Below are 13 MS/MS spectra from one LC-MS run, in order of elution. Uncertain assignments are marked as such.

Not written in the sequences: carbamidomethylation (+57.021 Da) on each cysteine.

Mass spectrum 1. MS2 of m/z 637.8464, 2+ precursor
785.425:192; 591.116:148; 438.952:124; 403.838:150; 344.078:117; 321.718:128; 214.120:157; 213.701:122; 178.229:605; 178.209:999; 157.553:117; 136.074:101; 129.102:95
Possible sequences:
  GGVYLHTSAK[+114.0429]K, 60%
  something else, 40%
Identified fragments: y1-H2O 129.102; imm(Y) 136.074; b3 214.120; y6 785.425

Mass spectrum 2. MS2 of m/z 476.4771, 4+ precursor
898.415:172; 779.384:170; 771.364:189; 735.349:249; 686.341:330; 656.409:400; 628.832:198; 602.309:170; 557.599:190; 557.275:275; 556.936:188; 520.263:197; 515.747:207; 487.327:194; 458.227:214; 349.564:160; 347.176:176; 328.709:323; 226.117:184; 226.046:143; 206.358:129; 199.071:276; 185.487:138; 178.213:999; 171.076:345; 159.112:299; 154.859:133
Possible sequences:
  ESESVDK[+114.0429]VMDQKEHK, 70%
  ESESVDKVMDQK[+114.0429]EHK, 15%
  something else, 15%
Organism: Homo sapiens
Identified fragments for the first candidate: b2-H2O 199.071; y7 2+ 458.227; y9 2+ 628.832; y10 2+ 686.341; y12 2+ 779.384; y7-NH3 898.415

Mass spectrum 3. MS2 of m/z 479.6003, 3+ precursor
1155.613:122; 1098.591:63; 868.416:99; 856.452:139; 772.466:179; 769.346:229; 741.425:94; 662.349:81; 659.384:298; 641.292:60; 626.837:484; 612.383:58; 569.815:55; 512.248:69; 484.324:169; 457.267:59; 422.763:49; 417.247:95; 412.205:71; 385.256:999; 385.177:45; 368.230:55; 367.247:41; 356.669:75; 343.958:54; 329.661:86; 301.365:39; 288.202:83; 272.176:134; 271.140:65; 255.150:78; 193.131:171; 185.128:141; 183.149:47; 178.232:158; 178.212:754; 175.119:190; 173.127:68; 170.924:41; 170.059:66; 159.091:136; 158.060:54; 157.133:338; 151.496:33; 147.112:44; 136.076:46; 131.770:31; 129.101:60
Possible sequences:
  LAPGK[+114.0429]DEQVPIR, 99%
PTMs: a diglycine remnant of ubiquitin on K5 | Organism: Homo sapiens | Order not fixed by the main ion series: none
Identified fragments: a2 157.133; y1 175.119; b2 185.128; y3 2+ 193.131; y2 288.202; y3-H2O 367.247; y3-NH3 368.230; y3 385.256; y4 484.324; internal-PGK[+114.0429]D 512.248; y5 612.383; y10 2+ 626.837; internal-PGK[+114.0429]DE 641.292; y11 2+ 662.349; y6 741.425; internal-PGK[+114.0429]DEQ 769.346; y7 856.452; y8 1098.591; y9 1155.613

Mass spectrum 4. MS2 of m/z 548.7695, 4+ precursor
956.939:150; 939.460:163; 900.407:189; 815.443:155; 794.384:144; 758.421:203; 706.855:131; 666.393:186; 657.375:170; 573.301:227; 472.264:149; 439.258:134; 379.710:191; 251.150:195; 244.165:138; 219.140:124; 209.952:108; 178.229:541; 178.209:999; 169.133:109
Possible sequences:
  HLFGQPNSAYDFK[+114.0429]TNNPK, 90%
PTMs: a diglycine remnant of ubiquitin on K13 | Organism: Homo sapiens | Order not fixed by the main ion series: H1-L2, F3-N7, S8-F12, T14-N16, P17-K18
Identified fragments: y2 244.165; b2 251.150; y5 573.301; b7 794.384; y6 815.443

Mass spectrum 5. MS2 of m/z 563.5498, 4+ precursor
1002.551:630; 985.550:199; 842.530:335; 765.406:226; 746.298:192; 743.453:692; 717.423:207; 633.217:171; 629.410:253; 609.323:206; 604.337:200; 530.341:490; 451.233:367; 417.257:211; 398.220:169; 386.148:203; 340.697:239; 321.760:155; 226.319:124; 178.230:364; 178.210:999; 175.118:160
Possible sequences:
  IFHPNVGANGEICVNVLK[+114.0429]R, 99%
PTMs: a diglycine remnant of ubiquitin on K18 | Organism: Homo sapiens | Order not fixed by the main ion series: I1-H3, P4-G7, A8-I12, C13-V14
Identified fragments: y1 175.118; b3 398.220; y2 417.257; y3 530.341; y4 629.410; y5 743.453; b7 765.406; y7 1002.551

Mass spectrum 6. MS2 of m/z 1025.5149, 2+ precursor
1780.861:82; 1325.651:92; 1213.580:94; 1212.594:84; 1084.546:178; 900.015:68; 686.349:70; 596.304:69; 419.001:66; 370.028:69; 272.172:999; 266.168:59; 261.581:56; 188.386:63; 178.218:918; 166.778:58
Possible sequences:
  [-17.0265]-QLEK[+114.0429]ELQGQNVEAVDPR, 90%
PTMs: cyclisation to pyroglutamate on the N-terminus and a diglycine remnant of ubiquitin on K4 | Organism: Homo sapiens | Order not fixed by the main ion series: Q1-K4, E5-L6, G8-V11, E12-D15, P16-R17
Identified fragments: y2 272.172; b4 596.304; y6 686.349; y10 1084.546; y11 1212.594

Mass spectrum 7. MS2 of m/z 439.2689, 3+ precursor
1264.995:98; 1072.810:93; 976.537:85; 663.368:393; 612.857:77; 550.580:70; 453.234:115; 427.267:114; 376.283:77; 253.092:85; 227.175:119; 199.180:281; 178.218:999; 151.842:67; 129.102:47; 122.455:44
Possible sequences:
  ILIAK[+114.0429]PIMFR, 90%
PTMs: a diglycine remnant of ubiquitin on K5 | Organism: Homo sapiens | Order not fixed by the main ion series: A4-K5, P6-I7, M8-R10
Identified fragments: a2 199.180; b2 227.175; internal-IAK[+114.0429] 427.267; y3 453.234; y5 663.368; y7 976.537

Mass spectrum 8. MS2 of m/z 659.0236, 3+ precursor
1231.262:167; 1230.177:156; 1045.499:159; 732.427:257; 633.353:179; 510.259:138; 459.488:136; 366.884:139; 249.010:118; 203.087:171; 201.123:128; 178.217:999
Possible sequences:
  MASK[+114.0429]ADVLDVVVASTVQK, 60%
  something else, 40%
Identified fragments: b2 203.087; y6 633.353; y7 732.427; b9 1045.499

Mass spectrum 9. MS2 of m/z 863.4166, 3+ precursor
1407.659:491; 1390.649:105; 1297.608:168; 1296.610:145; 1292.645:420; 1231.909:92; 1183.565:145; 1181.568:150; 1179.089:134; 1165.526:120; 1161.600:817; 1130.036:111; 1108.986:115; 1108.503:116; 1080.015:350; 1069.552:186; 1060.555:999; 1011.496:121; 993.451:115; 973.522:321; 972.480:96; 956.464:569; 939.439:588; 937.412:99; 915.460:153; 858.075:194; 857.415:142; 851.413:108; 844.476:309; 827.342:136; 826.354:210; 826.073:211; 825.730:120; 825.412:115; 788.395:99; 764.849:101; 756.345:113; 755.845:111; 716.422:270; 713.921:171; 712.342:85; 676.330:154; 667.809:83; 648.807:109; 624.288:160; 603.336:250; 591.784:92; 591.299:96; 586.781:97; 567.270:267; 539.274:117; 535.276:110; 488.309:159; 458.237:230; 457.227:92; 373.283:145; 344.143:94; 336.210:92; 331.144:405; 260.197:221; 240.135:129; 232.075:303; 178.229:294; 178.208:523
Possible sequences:
  ACVVHGSDLK[+114.0429]DMTSEQLDDILK, 99%
PTMs: a diglycine remnant of ubiquitin on K10 | Organism: Homo sapiens | Order not fixed by the main ion series: A1-C2, S7-D8, L21-K22
Identified fragments: b2 232.075; y2 260.197; b3 331.144; y3 373.283; internal-LDDI 457.227; y4 488.309; a5 539.274; b5 567.270; b10 2+ 591.299; y5 603.336; b6 624.288; b11 2+ 648.807; y6 716.422; b13-H2O 2+ 755.845; b13-NH3 2+ 756.345; b13 2+ 764.849; y13 2+ 825.412; b8 826.354; y7 844.476; p-H2O 3+ 857.415; b9 939.439; y8 973.522; b17 2+ 993.451; y17 2+ 1011.496; y9 1060.555; y18 2+ 1080.015; b19 2+ 1108.503; y10 1161.600; y20 2+ 1179.089; b10 1181.568; y11 1292.645; b11 1296.610; b11 13C 1297.608; y12-NH3 1390.649; y12 1407.659

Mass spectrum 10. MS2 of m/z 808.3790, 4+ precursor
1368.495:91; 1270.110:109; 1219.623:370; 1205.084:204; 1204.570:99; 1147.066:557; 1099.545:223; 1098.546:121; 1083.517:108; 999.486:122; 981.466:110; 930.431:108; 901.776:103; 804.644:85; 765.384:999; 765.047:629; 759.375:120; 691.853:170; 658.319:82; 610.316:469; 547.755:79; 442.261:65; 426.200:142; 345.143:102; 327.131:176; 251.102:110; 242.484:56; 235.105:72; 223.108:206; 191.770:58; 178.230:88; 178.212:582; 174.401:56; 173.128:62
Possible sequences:
  GDATVSYEDPPTAK[+114.0429]AAVEWFDGKDFQGSK, 50%
  something else, 50%
Identified fragments: b4-H2O 327.131; b4 345.143; b5-H2O 426.200; y20 3+ 765.047; y20 3+ 13C 765.384; y9 981.466; y17 2+ 999.486; y19 2+ 1098.546; y20 2+ 1147.066; y21 2+ 1204.570

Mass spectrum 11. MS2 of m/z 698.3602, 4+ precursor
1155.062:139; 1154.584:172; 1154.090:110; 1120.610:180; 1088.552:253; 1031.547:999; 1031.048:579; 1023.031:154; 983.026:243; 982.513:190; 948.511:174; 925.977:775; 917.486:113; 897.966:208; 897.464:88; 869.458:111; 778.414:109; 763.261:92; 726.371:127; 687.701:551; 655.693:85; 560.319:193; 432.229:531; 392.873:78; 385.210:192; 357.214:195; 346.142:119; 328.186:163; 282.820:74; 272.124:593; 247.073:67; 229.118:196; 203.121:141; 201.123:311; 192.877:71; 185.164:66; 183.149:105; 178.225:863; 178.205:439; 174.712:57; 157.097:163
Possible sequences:
  GVDIVMDPLGGSDTAK[+114.0429]GYNLLKPMGK, 90%
PTMs: a diglycine remnant of ubiquitin on K16 | Organism: Homo sapiens | Order not fixed by the main ion series: G1-V2, G11-K16, G17-L21, P23-K26
Identified fragments: b2 157.097; internal-DI-CO 201.123; internal-DI 229.118; internal-MD 247.073; b3 272.124; internal-VDI 328.186; internal-VMD 346.142; a4 357.214; b4 385.210; y4 432.229; y5 560.319; y19 3+ 687.701; y16 2+ 897.464; y17 2+ 925.977; y18 2+ 982.513; y19 2+ 1031.048; y19 2+ 13C 1031.547; y20 2+ 1088.552; y10 1120.610; y21 2+ 1154.090; y21 2+ 13C 1154.584

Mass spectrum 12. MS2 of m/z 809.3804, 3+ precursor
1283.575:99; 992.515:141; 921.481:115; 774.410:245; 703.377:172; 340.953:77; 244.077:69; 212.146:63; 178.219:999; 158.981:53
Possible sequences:
  K[+114.0429]ICALDDNVCMAFAGLTADAR, 90%
PTMs: a diglycine remnant of ubiquitin on K1 | Organism: Homo sapiens | Order not fixed by the main ion series: K1-V9, C10-M11, G15-R21
Identified fragments: y7 703.377; y8 774.410; y9 921.481; y10 992.515; y12 1283.575

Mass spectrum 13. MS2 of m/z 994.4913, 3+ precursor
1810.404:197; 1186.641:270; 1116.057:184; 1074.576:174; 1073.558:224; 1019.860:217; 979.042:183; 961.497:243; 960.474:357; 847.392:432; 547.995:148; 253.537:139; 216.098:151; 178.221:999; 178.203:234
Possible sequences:
  NTEYFNQLK[+114.0429]DNSNIILLGDSQGDLR, 60%
  something else, 40%
Identified fragments: b2 216.098; y8 847.392; y9 960.474; y10 1073.558; y11 1186.641

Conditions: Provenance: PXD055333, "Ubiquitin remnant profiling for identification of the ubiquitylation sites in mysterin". The sample was prepared from Homo sapiens. Conditions of this sample: strain: HEK293T; material: cells; genotype: mysterin RING finger and ATPase mutant (H4014N/K2426A/K2775A) overexpression; extract: K-ε-GG ubiquitin remnant peptide enrichment. enzyme=trypsin. Tandem mass spectra were obtained on Orbitrap Fusion Lumos by means of HCD fragmentation.